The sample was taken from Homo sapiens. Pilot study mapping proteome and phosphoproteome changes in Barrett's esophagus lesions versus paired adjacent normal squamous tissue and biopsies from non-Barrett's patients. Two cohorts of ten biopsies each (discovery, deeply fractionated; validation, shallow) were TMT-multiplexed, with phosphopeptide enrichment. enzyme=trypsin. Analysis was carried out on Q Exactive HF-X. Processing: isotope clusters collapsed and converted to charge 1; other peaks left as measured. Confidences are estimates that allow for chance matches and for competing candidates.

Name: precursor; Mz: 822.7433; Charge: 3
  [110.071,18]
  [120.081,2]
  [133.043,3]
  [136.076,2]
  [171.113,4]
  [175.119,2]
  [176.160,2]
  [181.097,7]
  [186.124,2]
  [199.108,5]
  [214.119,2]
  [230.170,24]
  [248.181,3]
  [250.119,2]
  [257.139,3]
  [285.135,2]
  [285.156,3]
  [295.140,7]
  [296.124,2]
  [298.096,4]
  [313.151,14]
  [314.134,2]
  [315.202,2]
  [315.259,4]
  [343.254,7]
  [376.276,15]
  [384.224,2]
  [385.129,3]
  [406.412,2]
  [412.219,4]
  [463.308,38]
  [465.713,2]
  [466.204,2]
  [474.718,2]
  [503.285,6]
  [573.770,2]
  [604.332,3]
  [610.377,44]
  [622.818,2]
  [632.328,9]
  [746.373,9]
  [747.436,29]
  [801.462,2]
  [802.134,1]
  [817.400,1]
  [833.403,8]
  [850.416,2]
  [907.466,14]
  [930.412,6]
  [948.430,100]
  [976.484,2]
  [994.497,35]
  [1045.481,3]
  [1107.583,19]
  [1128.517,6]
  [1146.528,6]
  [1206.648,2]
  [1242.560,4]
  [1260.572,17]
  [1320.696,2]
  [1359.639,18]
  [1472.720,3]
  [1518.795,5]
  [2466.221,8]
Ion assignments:
376.276 → y1
463.308 → y2
610.377 → y3
747.436 → y4
907.466 → y5
994.497 → y6
1107.583 → y7
1206.648 → y8
1320.696 → y9
1518.795 → y11
343.254 → b1
503.285 → b2
632.328 → b3
746.373 → b4
833.403 → b5
948.430 → b6
1045.481 → b7
1146.528 → b8
1260.572 → b9
1359.639 → b10
1472.720 → b11
976.484 → y6-H2O
930.412 → b6-H2O
1128.517 → b8-H2O
1242.560 → b9-H2O
315.259 → a1
604.332 → a3
2466.221 → precursor
171.113 → PT-CO internal
181.097 → PT-H2O internal
186.124 → NV-CO internal
199.108 → PT internal
214.119 → NV internal
257.139 → HF-CO internal
285.135 → HF internal
295.140 → PTN-H2O internal
296.124 → DPT-H2O internal
298.096 → C(+57.02)H internal
313.151 → PTN internal
314.134 → DPT internal
385.129 → SC(+57.02)H internal
412.219 → PTNV internal
110.071 → imm H
120.081 → imm F
133.043 → imm C(cam)
230.170 → whole tag
Likeliest peptide: (+229.16)-LC(+57.02)ENSDPTNVLSC(+57.02)HFSK(+229.16)
Assignment confidence: almost certain
Other candidates: none
Molecular formula: C99[13C]8H170N26[15N]2O34S2 | Intensity explained: 94% | From protein: Ubiquitin carboxyl-terminal hydrolase 4 (USP4, Q13107) | Residues: 142-158 | Species: Homo sapiens | Stretches of unproven order: none